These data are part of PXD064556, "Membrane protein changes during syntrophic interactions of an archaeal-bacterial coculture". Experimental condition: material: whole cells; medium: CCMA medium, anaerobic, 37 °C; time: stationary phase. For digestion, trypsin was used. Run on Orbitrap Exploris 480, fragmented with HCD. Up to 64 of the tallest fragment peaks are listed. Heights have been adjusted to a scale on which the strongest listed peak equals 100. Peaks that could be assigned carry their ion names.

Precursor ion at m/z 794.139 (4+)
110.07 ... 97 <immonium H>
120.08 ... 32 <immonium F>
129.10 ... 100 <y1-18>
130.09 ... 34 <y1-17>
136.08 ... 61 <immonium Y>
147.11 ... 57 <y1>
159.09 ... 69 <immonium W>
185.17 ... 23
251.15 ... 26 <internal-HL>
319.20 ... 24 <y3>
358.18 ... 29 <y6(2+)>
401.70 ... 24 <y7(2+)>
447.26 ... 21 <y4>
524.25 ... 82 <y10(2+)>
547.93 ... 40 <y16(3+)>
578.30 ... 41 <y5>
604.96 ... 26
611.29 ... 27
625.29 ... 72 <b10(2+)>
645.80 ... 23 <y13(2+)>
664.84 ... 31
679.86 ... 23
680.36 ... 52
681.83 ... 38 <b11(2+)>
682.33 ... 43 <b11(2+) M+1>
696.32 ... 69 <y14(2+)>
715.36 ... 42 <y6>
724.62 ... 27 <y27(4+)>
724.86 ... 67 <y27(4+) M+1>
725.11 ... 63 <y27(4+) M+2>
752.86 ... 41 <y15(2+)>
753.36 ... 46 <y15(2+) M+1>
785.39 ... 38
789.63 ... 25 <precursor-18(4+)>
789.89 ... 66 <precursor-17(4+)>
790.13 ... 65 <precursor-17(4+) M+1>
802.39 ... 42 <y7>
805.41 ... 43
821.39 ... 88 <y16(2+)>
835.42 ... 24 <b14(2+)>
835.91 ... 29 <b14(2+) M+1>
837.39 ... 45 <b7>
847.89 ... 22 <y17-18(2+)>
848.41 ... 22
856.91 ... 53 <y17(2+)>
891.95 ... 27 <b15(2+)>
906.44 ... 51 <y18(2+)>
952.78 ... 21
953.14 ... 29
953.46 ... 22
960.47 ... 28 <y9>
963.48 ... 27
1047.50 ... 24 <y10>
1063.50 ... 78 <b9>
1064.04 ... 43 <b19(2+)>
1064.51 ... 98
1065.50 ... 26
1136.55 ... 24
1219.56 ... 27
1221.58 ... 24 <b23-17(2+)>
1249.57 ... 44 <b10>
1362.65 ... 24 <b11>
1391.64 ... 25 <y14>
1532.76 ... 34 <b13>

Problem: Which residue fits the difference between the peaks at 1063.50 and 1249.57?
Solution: A residue mass of 186.08, that of tryptophan (W), matches the observed gap of 186.07.

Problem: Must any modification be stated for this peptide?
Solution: No, none.

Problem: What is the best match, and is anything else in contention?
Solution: YDGRPFTPEWIVAHLTAGDSGTSHMQTAK, 99%